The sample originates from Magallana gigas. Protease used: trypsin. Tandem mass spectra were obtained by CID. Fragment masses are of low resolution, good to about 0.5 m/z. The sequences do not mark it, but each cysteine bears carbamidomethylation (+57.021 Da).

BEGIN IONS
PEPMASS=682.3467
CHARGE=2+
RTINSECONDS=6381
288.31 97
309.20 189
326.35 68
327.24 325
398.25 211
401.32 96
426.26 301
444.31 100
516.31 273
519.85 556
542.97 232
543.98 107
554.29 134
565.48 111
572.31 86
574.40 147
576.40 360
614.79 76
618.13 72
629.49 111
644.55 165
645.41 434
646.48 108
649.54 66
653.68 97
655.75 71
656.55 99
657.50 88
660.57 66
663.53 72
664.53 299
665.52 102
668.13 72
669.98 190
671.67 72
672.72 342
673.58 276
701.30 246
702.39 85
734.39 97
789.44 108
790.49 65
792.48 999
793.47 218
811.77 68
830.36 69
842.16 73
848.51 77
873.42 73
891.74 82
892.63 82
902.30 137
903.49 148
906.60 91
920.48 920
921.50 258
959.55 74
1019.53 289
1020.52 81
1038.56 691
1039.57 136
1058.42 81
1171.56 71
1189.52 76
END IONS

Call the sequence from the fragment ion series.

Precursor (2+) at m/z 682.3467: neutral mass 1362.679 Da.

The y-ion series, read from the C-terminus, with a start of 19.018 (water plus a proton):
y2 288.31: +269.29 = tentatively L/I + R, order unknown
y3 401.32: +113.01 = L/I
y4 516.31: +114.99 = D
y5 645.41: +129.10 = E
y6 792.48: +147.07 = F
y7 920.48: +128.00 = K/Q
y8 1019.53: +99.05 = V
Step from the last y ion to MH+: 344.16 = residues left unassigned

Starting from a proton (1.007), the b series reads from the N-terminus:
b? 444.31: +443.30 = residues left unassigned
b? 572.31: +128.00 = K/Q
b? 848.51: +276.20 = tentatively E + F, or E + M(+15.99), or L/I + Y, order unknown
b? 1189.52: +341.01 = residues left unassigned
Subtract the last b ion from the whole peptide (MH+, less water): 156.16 = R

Between the cleavages of b 1189.52 and y 288.31, by the precursor mass: 113.14 = L/I

Reading, N- to C-terminus: [gap 344.16]V(K/Q)FEDLLR (unresolved stretches are given as masses). L stands for leucine or isoleucine, which have the same mass.

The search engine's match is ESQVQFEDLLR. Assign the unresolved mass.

344.16: ESQ, 344.133 by calculation
Total: 1362.678 Da calculated, 1362.679 Da from the precursor.

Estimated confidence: confident, 99%
Ion assignments: 288.31 = y2, 327.24 = b3-H2O, 401.32 = y3, 426.26 = b4-H2O, 444.31 = b4, 516.31 = y4, 554.29 = b5-H2O, 572.31 = b5, 574.40 = y9++, 645.41 = y5, 646.48 = y5 13C, 701.30 = b6-H2O, 702.39 = b6-H2O 13C, 792.48 = y6, 793.47 = y6 13C, 830.36 = b7-H2O, 848.51 = b7, 903.49 = y7-NH3, 920.48 = y7, 921.50 = y7 13C, 1019.53 = y8, 1020.52 = y8 13C, 1058.42 = b9-H2O, 1171.56 = b10-H2O, 1189.52 = b10